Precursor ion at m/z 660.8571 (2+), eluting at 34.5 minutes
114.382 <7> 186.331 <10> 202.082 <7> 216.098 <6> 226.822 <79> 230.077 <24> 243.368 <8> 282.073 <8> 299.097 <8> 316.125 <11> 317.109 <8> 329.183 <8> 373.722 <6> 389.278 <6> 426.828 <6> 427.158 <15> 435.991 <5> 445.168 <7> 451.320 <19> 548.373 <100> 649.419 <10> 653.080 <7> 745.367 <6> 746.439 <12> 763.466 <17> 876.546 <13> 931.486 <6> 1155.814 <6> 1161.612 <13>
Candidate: NDSQLNTPK(+304.21)
Assignment confidence: 0.99
Formula: C49[13C]7H94N14[15N]2O20; Monoisotopic mass: 1319.7006 Da; Precursor error: -0.7 ppm; Explained intensity: 59%; Backbone bonds with an ion: 7 of 8; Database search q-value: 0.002; Precursor neutral mass: 1319.700 Da; Residues whose order the peaks leave open: N1-D2
Identified fragments: {"y1+": 451.320, "y2+": 548.373, "y3+": 649.419, "y4+": 763.466, "y5+": 876.546, "b2+": 230.077, "b3+": 317.109, "b4+": 445.168, "y4-NH3+": 746.439, "y4-NH3++": 373.722, "b3-H2O+": 299.097, "b4-H2O+": 427.158, "a2+": 202.082, "int. SQ": 216.098, "int. SQL": 329.183}

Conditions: The sample was digested using trypsin. Note that the instrument was Orbitrap Fusion Lumos.